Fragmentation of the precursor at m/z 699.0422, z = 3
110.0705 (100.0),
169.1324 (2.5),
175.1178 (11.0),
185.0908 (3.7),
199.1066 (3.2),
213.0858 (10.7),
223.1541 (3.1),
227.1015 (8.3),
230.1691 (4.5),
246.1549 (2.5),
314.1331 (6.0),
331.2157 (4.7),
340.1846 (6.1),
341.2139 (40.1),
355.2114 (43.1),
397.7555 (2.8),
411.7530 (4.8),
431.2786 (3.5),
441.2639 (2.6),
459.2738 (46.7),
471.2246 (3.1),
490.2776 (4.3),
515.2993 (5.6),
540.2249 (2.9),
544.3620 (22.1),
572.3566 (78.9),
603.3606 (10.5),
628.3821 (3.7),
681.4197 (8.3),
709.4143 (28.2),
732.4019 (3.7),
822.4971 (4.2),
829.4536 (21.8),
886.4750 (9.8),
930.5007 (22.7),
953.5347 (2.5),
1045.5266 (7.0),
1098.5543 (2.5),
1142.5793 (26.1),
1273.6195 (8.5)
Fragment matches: 175.1178 y1 | 246.1549 y2 | 490.2776 y4 | 603.3606 y5 | 732.4019 y6 | 829.4536 y7 | 930.5007 y8 | 1045.5266 y9 | 1142.5793 y10 | 1273.6195 y11 | 331.2157 b1 | 459.2738 b2 | 572.3566 b3 | 709.4143 b4 | 355.2114 b4^2 | 822.4971 b5 | 411.7530 b5^2 | 953.5347 b6 | 441.2639 b2-H2O | 431.2786 a2 | 544.3620 a3 | 681.4197 a4 | 185.0908 internal PD-CO | 199.1066 internal TP | 213.0858 internal PD | 227.1015 internal PE | 314.1331 internal PDT | 340.1846 internal PEI | 471.2246 internal PEIM | 540.2249 internal PDTPE | 110.0705 Imm-H | 230.1691 tag ion
Ranking:
1. (+229.16)-TQIHIMPDTPEIMLAR (0.99)
Chemical formula: C89[13C]4H156N23[15N]O26S2
Monoisotopic mass: 2094.1169 Da
Backbone bonds with an ion: 14 of 15
Precursor neutral mass: 2094.105 Da

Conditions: The protein sample was treated with trypsin for digestion. Fragmented by HCD.